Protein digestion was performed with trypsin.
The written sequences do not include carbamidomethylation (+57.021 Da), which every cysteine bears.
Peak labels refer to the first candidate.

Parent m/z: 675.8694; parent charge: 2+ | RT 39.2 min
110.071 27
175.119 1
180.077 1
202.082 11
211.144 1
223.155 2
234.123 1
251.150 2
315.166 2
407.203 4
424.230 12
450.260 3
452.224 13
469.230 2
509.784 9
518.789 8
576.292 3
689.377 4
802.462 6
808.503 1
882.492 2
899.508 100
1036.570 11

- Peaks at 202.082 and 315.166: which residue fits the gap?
  The step is 113.084; leucine or isoleucine (L/I) has residue mass 113.084 and matches it.

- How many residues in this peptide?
  The peptide is 12 residues long.

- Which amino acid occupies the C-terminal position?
  R (arginine).

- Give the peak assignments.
  - 110.071: imm H
- 175.119: y1
- 202.082: b2
- 211.144: int(PL)
- 223.155: int(IH-CO)
- 251.150: int(IH)
- 315.166: b3
- 424.230: a4
- 450.260: y8^2+
- 452.224: b4
- 518.789: y9^2+
- 576.292: y5
- 689.377: y6
- 802.462: y7
- 882.492: y8-NH3
- 899.508: y8
- 1036.570: y9

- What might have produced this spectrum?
  SNIHPLICIAGR (very strong)

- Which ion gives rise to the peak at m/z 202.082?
  mz=202.082; ion=b2; description=the first 2 residues (SN), charge 1+

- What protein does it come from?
  Enoyl reductase (ER) domain-containing protein (SMACR_06438, A0A8S8ZKD0), residues 173 to 184.